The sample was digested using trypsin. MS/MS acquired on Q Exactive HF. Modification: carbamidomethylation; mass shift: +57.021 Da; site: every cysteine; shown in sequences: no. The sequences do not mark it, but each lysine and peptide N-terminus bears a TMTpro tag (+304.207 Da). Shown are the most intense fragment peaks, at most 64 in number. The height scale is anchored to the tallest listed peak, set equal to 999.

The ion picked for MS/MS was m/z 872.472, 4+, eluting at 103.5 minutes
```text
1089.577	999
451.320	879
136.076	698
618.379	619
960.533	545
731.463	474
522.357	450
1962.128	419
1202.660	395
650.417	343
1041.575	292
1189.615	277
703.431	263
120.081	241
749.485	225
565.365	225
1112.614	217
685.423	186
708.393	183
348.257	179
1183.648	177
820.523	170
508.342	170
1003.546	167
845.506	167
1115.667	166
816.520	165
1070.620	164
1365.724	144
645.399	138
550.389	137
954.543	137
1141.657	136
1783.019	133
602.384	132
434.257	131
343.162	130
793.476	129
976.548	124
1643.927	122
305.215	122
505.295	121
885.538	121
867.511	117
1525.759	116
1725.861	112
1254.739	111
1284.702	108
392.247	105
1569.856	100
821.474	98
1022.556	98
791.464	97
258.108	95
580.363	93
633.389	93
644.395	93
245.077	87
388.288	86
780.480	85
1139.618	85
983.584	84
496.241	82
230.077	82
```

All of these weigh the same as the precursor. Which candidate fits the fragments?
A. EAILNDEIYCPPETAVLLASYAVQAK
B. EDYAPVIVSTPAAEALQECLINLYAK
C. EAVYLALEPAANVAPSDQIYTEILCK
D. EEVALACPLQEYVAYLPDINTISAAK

A (EAILNDEIYCPPETAVLLASYAVQAK).

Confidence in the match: 99%
Fragment annotation:
136.076: imm. Y
230.077: internal ND
245.077: internal DE
305.215: cleaved tag
343.162: internal LND
434.257: b(1)
451.320: y(1)
496.241: internal PPETA
505.295: b(2)
522.357: y(2)
618.379: b(3)
633.389: y(3)-NH3
650.417: y(3)
731.463: b(4)
749.485: y(4)
820.523: y(5)
845.506: b(5)
960.533: b(6)
983.584: y(6)
1070.620: y(7)
1089.577: b(7)
1141.657: y(8)
1202.660: b(8)
1254.739: y(9)
1365.724: b(9)
1525.759: b(10)
1962.128: y(16)